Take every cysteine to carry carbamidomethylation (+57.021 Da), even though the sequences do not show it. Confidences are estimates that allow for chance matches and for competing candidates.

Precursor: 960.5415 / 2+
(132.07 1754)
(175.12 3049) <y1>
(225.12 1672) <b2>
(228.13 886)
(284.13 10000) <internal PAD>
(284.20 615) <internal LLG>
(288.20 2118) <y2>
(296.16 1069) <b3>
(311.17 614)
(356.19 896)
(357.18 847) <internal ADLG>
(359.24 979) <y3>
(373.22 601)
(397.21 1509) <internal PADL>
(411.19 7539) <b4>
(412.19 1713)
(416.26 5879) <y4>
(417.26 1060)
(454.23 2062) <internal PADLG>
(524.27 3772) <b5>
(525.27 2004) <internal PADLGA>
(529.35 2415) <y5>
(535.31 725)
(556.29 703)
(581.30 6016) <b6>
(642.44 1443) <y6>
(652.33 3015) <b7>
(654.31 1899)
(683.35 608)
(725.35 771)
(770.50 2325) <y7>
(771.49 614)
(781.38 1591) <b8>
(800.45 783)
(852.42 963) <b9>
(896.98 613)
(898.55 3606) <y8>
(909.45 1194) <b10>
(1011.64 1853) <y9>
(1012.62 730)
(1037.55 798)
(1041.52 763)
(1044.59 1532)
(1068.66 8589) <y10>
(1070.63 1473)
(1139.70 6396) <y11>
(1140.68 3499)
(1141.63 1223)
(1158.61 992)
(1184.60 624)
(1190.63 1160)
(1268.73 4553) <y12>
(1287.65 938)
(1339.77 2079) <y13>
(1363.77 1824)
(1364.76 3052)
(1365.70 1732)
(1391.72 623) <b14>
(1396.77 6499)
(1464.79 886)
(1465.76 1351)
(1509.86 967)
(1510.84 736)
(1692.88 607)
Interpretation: (+27.99)-VPADLGAEAGLQQLLGALR
P(correct): 90%
Elemental formula: C84H142N24O27
Monoisotopic mass: 1919.0476 Da
Precursor error: +10.8 ppm
Matched intensity: 66%
Backbone bonds with an ion: 17 of 18
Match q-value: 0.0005
Order not shown by the fragments: V1-P2

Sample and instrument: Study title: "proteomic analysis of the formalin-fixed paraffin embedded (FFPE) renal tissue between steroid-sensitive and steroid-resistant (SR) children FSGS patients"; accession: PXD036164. organism=Homo sapiens. Sample conditions: material: kidney biopsy, formalin-fixed paraffin-embedded; clinical group: focal segmental glomerulosclerosis (children). The sample was digested using trypsin. MS/MS on Q Exactive HF, fragmentation by HCD.